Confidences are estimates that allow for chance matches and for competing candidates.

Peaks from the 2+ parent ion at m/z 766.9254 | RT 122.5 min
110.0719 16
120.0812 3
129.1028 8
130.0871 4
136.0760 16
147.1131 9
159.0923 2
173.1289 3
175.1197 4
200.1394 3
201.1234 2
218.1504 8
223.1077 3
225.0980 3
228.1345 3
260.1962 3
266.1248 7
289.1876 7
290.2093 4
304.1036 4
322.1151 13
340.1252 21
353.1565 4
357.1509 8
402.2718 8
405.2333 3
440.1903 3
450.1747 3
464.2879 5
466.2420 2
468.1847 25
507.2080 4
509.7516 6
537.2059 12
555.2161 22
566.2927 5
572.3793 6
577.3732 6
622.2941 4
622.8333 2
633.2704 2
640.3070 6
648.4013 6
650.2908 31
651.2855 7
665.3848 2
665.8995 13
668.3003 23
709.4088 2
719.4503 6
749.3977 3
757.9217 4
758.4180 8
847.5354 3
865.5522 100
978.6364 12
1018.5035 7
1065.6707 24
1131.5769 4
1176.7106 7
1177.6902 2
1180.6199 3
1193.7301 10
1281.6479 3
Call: DSHQSLPPVGILAAK
Conf.: confident, 99%
PTMs: none
Molecular formula: C68H113N19O21
Monoisotopic mass: 1531.8358 Da
Backbone bonds with an ion: 12 of 14
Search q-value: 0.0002
Labelled peaks: 110.0719: immonium H, 129.1028: y1-H2O, 130.0871: y1-NH3, 147.1131: y1, 200.1394: y2-H2O, 201.1234: y2-NH3, 218.1504: y2, 225.0980: SH internal, 266.1248: HQ internal, 289.1876: y3, 322.1151: b3-H2O, 340.1252: b3, 353.1565: SHQ internal, 402.2718: y4, 440.1903: a4, 450.1747: b4-H2O, 464.2879: PPVGI internal, 466.2420: HQSL internal, 468.1847: b4, 509.7516: b10^2, 537.2059: b5-H2O, 555.2161: b5, 566.2927: b11^2, 572.3793: y6, 577.3732: PPVGIL internal, 622.8333: b12^2, 640.3070: a6, 650.2908: b6-H2O, 665.8995: y13^2, 668.3003: b6, 709.4088: y14^2, 757.9217: parent-H2O^2, 758.4180: parent-NH3^2, 865.5522: y9, 978.6364: y10, 1018.5035: b10, 1065.6707: y11, 1131.5769: b11, 1176.7106: y12-NH3, 1193.7301: y12

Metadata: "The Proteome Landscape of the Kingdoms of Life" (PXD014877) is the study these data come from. Experimental condition: organism: Gallus gallus; fraction: high-pH fraction 7. Proteins were proteolysed with trypsin. Acquisition: HCD on Q Exactive.